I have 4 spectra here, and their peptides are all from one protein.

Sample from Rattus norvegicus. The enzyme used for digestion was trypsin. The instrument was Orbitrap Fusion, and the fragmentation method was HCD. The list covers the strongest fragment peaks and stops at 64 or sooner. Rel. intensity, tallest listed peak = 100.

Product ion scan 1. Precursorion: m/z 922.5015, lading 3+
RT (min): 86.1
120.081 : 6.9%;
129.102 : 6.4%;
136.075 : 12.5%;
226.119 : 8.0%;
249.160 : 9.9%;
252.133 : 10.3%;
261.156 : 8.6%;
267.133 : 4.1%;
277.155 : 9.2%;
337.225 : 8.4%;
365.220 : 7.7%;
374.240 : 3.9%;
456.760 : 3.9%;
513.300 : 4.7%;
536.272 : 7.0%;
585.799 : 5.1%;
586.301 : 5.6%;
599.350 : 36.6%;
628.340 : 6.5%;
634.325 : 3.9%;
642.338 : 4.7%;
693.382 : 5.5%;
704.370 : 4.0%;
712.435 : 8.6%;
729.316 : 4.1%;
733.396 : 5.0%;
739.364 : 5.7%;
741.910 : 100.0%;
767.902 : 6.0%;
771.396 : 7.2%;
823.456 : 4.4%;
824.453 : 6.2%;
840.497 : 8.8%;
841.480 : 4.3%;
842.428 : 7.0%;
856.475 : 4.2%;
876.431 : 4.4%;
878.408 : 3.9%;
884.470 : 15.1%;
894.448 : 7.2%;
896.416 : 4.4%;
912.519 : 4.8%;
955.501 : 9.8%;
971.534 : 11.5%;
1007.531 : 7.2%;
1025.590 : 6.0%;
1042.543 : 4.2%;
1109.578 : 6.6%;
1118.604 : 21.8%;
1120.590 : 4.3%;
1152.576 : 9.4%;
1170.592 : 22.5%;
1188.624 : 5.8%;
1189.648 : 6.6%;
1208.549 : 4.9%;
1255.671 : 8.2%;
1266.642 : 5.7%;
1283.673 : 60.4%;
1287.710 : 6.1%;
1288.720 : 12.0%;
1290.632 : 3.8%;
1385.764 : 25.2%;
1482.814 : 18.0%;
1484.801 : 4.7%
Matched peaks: 120.081: immonium F, 129.102: y1-H2O, 136.075: immonium Y, 226.119: int. PQ, 249.160: a2, 252.133: int. PPG, 261.156: y2, 277.155: b2, 365.220: int. LPPG, 374.240: y3, 585.799: b10++, 586.301: b10++ M+1, 599.350: y5, 642.338: b11++, 693.382: y12++, 712.435: y6, 733.396: y13-NH3++, 741.910: y13++, 767.902: b14++, 824.453: b15++, 840.497: y7, 955.501: b8, 971.534: y8, 1118.604: y9, 1152.576: b10-H2O, 1170.592: b10, 1188.624: y21++, 1266.642: b11-NH3, 1283.673: b11, 1288.720: y11, 1385.764: y12, 1482.814: y13
Candidates, best first:
- LYLSNNHISQLPPGIFMQLPQLNK - 0.99

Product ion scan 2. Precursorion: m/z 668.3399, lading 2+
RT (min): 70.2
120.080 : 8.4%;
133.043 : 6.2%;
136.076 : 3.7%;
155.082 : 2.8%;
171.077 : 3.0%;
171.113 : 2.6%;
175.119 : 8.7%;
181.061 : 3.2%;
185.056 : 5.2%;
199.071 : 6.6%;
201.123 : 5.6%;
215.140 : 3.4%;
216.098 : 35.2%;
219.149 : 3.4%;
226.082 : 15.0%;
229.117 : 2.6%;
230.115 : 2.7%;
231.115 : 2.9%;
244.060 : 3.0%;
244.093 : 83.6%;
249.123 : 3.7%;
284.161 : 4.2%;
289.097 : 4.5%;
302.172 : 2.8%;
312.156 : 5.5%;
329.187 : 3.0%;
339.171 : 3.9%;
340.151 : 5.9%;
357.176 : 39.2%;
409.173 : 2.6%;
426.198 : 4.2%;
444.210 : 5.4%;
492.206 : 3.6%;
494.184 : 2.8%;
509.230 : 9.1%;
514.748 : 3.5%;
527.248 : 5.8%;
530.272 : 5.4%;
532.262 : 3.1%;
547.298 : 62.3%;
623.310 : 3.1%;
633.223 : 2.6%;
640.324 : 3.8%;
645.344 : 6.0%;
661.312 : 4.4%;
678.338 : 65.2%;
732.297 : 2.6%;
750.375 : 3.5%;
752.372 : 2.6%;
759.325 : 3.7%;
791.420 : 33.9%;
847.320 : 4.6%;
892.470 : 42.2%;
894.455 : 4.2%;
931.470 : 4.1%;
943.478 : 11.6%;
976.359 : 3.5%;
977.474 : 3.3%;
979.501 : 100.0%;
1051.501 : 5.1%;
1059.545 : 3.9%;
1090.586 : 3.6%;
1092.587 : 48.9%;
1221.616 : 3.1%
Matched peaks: 120.080: immonium F, 155.082: int. PG, 175.119: y1, 201.123: int. LS, 215.140: int. TI, 216.098: a2, 226.082: b2-H2O, 244.093: b2, 284.161: int. LST-H2O, 302.172: int. LST, 340.151: b3-NH3, 357.176: b3, 426.198: b4-H2O, 444.210: b4, 527.248: b5-H2O, 530.272: y5-NH3, 547.298: y5, 640.324: b6-H2O, 661.312: y6-NH3, 678.338: y6, 791.420: y7, 892.470: y8, 979.501: y9, 1092.587: y10
Candidates, best first:
- NELSTIMPGAFR - 0.99

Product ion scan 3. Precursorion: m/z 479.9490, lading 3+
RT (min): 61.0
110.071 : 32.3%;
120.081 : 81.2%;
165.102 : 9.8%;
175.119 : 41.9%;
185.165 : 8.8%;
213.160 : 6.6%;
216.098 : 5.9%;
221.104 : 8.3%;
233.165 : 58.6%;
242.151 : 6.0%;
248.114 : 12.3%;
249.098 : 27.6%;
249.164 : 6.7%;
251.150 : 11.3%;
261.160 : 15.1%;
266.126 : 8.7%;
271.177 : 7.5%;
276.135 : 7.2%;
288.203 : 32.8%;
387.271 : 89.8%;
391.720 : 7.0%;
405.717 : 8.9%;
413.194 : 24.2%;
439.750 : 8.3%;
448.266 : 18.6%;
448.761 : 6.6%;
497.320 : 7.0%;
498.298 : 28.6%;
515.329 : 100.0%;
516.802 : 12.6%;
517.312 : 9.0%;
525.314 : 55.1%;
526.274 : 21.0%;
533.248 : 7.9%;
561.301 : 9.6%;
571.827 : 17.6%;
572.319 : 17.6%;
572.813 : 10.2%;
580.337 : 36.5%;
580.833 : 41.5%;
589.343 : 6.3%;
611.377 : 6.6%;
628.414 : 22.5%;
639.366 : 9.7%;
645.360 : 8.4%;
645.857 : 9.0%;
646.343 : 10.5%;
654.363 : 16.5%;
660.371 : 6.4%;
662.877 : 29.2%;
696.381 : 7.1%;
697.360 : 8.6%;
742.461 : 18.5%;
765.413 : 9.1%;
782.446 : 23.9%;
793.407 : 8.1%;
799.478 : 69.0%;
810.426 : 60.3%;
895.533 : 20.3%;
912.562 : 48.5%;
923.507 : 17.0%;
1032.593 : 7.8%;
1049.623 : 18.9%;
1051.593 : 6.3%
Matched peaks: 110.071: immonium H, 120.081: immonium F, 175.119: y1, 185.165: int. VL-CO, 213.160: int. VL, 233.165: a2, 242.151: int. LQ, 251.150: int. HL, 261.160: b2, 266.126: int. QH, 271.177: y2-NH3, 276.135: int. FQ, 288.203: y2, 387.271: y3, 405.717: b7++, 413.194: int. FQH, 497.320: y4-H2O, 498.298: y4-NH3, 515.329: y4, 516.802: y9-NH3++, 525.314: y9++, 526.274: b4, 580.833: y10-NH3++, 589.343: y10++, 628.414: y5, 639.366: b5, 654.363: y11-NH3++, 662.877: y11++, 696.381: b6, 742.461: y6, 782.446: y7-NH3, 799.478: y7, 810.426: b7, 895.533: y8-NH3, 912.562: y8, 923.507: b8, 1032.593: y9-NH3, 1049.623: y9
Candidates, best first:
- LFQHLGNLQVLR - 0.99

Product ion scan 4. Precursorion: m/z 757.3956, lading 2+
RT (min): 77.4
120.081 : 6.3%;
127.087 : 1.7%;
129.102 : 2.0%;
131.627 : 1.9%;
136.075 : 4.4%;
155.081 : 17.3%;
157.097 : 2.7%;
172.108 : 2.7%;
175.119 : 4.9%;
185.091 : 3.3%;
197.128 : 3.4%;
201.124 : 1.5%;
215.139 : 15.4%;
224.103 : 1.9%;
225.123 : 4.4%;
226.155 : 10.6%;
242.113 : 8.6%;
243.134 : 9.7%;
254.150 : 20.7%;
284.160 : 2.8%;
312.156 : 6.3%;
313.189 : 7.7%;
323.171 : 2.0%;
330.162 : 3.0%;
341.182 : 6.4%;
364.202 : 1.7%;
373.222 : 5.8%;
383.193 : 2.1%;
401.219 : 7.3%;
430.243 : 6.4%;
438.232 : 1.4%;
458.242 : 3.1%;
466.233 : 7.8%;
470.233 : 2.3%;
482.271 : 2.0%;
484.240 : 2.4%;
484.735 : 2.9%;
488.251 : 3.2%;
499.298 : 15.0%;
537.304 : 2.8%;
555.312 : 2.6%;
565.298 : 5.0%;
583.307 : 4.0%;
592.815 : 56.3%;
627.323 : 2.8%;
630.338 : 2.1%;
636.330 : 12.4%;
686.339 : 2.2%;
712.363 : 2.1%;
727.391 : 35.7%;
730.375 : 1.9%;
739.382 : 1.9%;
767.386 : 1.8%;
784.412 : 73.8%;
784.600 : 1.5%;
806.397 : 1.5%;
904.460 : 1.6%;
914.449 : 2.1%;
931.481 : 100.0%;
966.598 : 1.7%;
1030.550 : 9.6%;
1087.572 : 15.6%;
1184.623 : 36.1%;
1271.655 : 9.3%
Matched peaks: 120.081: immonium F, 127.087: int. PG-CO, 129.102: int. GV-CO, 155.081: int. PG, 157.097: int. GV, 175.119: y1, 185.091: int. SP, 201.124: int. LS, 215.139: a2, 224.103: int. SPG-H2O, 225.123: b2-H2O, 242.113: int. SPG, 243.134: b2, 254.150: int. PGV, 312.156: b3-H2O, 330.162: b3, 341.182: int. SPGV, 401.219: int. PGVF, 458.242: int. PGVFG, 466.233: b5-H2O, 482.271: y4-NH3, 484.240: b5, 499.298: y4, 555.312: a6, 565.298: b6-H2O, 583.307: b6, 592.815: y11++, 627.323: y12-H2O++, 630.338: y5, 636.330: y12++, 712.363: b7-H2O, 727.391: y6, 730.375: b7, 767.386: y7-NH3, 784.412: y7, 914.449: y8-NH3, 931.481: y8, 1030.550: y9, 1087.572: y10, 1184.623: y11, 1271.655: y12
Candidates, best first:
- ELSPGVFGPMPNLR - 0.99

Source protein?
Leucine-rich repeat-containing protein 15 (Lrrc15, Q8R5M3).

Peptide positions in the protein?
NELSTIMPGAFR (87-98), LFQHLGNLQVLR (192-203), LYLSNNHISQLPPGIFMQLPQLNK (250-273), ELSPGVFGPMPNLR (283-296).

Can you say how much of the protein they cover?
62 of 578 residues; coverage 11%.